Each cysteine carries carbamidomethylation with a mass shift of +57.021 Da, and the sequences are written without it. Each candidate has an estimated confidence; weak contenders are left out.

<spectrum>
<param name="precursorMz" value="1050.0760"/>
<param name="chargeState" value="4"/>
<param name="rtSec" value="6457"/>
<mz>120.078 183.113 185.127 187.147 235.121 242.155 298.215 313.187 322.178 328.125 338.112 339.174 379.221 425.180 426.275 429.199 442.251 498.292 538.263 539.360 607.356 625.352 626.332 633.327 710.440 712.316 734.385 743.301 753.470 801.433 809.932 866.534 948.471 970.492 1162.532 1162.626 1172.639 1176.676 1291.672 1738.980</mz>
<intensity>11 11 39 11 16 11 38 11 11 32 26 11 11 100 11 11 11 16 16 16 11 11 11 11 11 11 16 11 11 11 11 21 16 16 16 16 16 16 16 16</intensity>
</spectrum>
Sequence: LALLGAYGHYLRPYVGEHLDKVITNIKPVLDTVLPHDG
Posterior probability: 60%
Lower-ranked matches: nothing close
Observed mass: 4196.275 Da
Interpreted peaks:
| m/z | ion |
|---|---|
| 185.13 | b2 |
| 235.12 | internal PH |
| 298.22 | b3 |
| 328.13 | y3 |
| 425.18 | y4 |
| 538.26 | y5 |
| 539.36 | b6 |
| 625.35 | internal PVLDTV |
| 801.43 | y15-NH3++ |
| 809.93 | y15++ |
| 948.47 | y9-H2O |
| 1162.63 | y11 |
| 1172.64 | b11 |

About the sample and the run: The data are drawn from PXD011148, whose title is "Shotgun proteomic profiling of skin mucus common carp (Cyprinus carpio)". Sample from Cyprinus carpio. The sample: material: skin mucus; treatment: non-exposed control; group: non-exposed control. Peptides were produced with trypsin as the protease. Tandem mass spectra were obtained on TripleTOF 5600.